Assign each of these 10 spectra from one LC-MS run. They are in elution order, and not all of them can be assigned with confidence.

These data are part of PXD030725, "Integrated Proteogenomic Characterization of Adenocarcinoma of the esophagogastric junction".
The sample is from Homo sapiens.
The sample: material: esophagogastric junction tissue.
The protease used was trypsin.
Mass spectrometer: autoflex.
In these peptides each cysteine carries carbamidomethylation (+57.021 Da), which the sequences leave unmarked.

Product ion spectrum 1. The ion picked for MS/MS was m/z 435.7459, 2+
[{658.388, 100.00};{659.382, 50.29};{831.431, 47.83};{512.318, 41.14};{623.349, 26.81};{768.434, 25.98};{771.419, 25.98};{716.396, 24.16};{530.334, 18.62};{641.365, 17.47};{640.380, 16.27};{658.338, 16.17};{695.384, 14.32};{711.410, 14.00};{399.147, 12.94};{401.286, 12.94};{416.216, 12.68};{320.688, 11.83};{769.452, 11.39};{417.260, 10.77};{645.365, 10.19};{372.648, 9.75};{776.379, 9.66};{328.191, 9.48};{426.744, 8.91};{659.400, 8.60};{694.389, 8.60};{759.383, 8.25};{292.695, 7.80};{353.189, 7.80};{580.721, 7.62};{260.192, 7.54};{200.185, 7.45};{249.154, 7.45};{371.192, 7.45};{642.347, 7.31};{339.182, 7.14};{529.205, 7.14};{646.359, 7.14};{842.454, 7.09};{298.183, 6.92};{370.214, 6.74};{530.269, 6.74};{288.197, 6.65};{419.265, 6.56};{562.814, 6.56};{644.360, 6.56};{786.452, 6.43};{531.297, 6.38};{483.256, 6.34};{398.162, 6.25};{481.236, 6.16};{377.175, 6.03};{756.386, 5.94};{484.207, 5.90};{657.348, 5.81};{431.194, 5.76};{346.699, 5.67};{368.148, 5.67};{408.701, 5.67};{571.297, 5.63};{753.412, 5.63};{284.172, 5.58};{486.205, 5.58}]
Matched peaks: no assignments
Matches: unassigned
Precursor neutral mass: 869.477 Da

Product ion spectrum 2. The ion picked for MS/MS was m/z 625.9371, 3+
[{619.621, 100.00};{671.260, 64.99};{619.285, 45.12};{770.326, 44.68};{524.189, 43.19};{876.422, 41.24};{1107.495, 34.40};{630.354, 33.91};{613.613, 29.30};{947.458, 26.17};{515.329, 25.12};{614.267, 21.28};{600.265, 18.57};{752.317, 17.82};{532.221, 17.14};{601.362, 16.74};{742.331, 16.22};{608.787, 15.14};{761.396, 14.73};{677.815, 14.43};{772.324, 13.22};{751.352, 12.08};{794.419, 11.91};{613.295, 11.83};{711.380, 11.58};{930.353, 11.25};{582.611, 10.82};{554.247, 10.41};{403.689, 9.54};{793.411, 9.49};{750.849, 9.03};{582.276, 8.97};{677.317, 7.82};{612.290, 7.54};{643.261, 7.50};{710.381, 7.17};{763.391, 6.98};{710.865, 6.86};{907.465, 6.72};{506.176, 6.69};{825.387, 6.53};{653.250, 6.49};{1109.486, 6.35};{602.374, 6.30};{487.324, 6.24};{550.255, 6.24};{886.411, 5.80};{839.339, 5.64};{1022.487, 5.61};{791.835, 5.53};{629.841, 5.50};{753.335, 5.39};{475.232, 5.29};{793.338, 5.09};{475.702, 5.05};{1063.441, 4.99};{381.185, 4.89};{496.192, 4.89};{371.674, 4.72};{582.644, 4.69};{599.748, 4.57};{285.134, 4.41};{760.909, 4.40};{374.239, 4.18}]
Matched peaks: no assignments
Matches: none found
Precursor neutral mass: 1874.789 Da
A peptide near this m/z would explain some peaks: HPECFVCADCNLNLK, 3+, precursor 626.27. Ions: y3 374.239, y4 487.324, b4 524.189, b5 671.260, y6 761.396, b6 770.326, y7 876.422, y8 947.458, y9 1107.495

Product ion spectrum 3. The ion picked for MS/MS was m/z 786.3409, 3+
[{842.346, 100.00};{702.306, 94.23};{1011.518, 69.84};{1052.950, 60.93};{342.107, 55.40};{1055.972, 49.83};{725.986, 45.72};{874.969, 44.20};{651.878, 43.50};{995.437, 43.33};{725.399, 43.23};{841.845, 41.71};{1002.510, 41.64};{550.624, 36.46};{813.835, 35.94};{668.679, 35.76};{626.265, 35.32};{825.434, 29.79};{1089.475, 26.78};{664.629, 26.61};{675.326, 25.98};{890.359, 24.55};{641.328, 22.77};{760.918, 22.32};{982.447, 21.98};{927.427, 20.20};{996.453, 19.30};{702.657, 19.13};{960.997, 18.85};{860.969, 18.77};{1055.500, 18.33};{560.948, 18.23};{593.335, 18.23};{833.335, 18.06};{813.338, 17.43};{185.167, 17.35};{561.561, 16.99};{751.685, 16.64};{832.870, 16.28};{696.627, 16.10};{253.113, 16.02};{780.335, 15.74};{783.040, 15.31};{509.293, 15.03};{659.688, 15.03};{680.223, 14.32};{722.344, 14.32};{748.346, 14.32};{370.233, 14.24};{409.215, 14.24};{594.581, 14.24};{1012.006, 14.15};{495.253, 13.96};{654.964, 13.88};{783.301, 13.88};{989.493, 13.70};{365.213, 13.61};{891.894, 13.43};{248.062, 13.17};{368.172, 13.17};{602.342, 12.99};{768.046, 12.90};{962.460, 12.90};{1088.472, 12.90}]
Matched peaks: no assignments
Matches: no reliable match
Precursor neutral mass: 2356.001 Da

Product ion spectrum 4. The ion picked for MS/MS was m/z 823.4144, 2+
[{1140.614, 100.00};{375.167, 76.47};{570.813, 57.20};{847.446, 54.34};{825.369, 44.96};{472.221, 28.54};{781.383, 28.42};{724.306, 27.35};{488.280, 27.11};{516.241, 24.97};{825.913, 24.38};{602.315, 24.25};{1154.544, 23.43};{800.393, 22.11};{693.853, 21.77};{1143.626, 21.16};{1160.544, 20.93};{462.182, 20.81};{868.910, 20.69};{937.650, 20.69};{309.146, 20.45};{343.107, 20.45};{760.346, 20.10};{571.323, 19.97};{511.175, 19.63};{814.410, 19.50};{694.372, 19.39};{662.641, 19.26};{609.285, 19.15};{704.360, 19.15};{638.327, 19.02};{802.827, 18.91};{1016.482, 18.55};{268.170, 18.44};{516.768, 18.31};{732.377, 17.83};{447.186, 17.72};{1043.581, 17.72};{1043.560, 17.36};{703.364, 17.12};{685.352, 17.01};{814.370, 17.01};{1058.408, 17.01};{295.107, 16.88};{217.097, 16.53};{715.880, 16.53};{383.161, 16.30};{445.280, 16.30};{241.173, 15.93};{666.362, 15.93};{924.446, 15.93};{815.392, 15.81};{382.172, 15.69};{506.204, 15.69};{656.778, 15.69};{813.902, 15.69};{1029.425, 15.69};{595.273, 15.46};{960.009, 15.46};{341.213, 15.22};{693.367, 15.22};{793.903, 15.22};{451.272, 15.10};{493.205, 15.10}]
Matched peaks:
  375.167 b3
  506.204 b4
  570.813 y11 2+
  814.410 p-H2O 2+
  847.446 y8
  1043.581 y10
  1140.614 y11
Matches: {"LCTMPPVGTDLNTVK": "45%"}
Precursor neutral mass: 1644.814 Da

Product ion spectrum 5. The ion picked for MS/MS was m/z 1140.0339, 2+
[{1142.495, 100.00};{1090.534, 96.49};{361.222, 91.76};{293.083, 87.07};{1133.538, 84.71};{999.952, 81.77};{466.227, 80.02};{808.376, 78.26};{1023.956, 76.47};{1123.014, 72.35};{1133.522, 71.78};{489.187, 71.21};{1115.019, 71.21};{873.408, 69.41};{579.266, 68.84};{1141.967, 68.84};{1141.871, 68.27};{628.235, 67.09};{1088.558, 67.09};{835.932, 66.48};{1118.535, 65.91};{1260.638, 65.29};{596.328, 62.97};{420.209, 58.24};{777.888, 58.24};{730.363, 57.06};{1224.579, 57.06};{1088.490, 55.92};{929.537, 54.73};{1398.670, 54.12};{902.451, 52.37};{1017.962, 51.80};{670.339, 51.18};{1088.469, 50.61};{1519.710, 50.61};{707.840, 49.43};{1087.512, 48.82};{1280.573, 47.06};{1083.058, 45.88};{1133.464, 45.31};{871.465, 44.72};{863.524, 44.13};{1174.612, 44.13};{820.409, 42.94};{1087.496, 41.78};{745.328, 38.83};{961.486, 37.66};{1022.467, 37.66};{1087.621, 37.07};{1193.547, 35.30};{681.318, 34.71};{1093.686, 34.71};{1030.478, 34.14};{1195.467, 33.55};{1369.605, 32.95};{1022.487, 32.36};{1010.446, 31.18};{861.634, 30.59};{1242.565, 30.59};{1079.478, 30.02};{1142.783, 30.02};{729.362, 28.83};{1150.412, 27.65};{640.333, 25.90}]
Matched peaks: no assignments
Matches: no confident match
Precursor neutral mass: 2278.053 Da

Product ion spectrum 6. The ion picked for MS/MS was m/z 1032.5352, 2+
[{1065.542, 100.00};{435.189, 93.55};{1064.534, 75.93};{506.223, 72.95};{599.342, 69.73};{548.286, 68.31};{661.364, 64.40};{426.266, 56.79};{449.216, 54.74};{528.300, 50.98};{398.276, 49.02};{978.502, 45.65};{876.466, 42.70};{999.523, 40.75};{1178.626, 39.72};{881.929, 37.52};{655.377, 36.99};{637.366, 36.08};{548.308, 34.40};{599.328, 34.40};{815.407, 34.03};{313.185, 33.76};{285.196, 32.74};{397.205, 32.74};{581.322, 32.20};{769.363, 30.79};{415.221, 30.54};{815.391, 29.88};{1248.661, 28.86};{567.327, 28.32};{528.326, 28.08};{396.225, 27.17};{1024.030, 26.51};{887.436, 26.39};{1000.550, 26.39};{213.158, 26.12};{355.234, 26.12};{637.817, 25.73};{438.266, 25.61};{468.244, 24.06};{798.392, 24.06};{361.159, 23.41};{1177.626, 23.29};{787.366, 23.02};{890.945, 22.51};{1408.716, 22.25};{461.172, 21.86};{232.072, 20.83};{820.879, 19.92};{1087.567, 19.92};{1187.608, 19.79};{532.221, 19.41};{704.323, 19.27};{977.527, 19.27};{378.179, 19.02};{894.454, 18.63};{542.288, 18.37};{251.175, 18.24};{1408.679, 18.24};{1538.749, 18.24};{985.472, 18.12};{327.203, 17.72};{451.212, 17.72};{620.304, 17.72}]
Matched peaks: no assignments
Matches: unassigned
Precursor neutral mass: 2063.056 Da
A peptide near this m/z would explain some peaks: VIAAATQCALSTSQLVACAK, 2+, precursor 1032.03. Ions: b2 213.158, b4 355.234, y3 378.179, y4 449.216, y5 548.286, b7 655.377, b8 815.407, y8 876.466, b10 999.523, y10 1064.534, y11 1177.626, b12 1187.608, y12 1248.661

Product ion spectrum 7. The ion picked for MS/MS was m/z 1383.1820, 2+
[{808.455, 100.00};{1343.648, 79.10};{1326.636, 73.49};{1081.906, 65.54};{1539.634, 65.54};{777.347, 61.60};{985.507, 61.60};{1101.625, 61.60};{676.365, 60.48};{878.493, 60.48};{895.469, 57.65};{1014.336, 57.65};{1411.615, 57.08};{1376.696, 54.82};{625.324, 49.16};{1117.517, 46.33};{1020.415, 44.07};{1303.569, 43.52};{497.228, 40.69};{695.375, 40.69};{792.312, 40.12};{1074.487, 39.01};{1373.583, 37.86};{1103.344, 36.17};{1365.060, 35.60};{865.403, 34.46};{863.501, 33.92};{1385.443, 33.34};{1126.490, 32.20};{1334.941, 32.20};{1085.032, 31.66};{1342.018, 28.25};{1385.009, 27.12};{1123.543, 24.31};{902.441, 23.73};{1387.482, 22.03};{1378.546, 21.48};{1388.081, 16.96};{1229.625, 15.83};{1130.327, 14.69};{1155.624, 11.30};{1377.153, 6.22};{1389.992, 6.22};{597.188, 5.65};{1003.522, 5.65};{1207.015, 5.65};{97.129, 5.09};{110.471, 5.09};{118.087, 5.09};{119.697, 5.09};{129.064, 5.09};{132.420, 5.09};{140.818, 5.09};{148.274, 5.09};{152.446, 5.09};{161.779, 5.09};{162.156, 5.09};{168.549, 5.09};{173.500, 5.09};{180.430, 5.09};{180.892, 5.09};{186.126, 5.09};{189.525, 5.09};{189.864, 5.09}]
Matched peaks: no assignments
Matches: none found
Precursor neutral mass: 2764.349 Da

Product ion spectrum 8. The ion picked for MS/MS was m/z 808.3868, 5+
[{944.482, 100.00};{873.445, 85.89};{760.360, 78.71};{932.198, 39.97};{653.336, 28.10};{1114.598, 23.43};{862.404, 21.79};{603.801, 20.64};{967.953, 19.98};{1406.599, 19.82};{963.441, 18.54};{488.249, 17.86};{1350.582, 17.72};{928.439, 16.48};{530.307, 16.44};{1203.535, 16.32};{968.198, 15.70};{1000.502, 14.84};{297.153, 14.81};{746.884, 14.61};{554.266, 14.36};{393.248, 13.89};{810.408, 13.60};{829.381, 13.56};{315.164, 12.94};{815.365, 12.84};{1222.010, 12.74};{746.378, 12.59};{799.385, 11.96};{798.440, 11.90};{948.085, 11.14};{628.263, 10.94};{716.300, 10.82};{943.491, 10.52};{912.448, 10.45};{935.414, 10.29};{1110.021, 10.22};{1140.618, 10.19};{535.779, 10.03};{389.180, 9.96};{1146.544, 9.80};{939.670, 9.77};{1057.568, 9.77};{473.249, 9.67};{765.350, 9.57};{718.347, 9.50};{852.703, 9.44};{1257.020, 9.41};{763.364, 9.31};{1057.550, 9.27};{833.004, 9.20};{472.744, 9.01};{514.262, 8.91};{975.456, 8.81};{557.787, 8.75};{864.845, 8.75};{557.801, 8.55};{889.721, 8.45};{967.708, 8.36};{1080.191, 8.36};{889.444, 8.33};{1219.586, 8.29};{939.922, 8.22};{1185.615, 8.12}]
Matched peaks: no assignments
Matches: unknown
Precursor neutral mass: 4036.898 Da

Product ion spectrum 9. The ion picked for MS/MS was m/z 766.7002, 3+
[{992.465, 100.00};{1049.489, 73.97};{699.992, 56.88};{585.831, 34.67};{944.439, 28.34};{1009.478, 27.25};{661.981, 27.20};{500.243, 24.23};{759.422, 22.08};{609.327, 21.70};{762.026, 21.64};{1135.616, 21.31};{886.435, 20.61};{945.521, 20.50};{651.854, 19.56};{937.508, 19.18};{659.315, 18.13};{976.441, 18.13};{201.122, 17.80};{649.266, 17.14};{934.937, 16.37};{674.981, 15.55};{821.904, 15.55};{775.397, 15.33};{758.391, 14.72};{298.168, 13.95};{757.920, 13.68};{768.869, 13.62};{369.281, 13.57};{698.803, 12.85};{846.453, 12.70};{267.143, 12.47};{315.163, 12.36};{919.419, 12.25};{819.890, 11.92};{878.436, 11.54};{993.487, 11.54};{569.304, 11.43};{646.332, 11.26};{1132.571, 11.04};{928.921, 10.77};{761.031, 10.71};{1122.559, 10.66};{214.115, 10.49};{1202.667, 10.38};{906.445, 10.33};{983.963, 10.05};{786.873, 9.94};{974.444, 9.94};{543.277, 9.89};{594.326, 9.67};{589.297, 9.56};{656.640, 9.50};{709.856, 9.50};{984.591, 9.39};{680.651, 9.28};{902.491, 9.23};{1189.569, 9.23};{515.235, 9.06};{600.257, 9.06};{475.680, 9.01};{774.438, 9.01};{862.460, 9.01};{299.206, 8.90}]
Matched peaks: no assignments
Matches: none found
Precursor neutral mass: 2297.079 Da
A peptide near this m/z would explain some peaks: SPFSVAVSPSLDLSK, 2+, precursor 767.40. Ions: b6 589.297, y7 759.422, b8 775.397, y8 846.453, y9 945.521, y12 1202.667

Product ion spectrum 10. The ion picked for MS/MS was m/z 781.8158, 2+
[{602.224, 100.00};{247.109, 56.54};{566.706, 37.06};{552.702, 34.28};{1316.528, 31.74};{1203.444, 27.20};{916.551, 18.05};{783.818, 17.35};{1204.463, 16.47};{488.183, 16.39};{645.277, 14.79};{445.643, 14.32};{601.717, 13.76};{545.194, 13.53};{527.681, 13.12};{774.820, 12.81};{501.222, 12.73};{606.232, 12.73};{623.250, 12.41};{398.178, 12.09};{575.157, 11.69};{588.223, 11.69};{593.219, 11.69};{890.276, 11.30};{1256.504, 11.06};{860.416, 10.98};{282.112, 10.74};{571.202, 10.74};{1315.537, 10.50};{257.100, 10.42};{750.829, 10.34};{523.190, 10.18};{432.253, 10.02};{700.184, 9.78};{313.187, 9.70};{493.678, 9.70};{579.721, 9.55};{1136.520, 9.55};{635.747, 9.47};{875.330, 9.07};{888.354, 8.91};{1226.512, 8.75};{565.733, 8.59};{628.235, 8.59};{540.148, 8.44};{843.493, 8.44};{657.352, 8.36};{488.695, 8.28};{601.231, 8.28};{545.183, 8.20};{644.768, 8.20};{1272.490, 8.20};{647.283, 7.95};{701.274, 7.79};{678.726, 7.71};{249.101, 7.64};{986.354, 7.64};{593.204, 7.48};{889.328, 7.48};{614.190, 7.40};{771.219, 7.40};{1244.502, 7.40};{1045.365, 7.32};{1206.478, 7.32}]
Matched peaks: no assignments
Matches: no peptide assigned
Precursor neutral mass: 1561.617 Da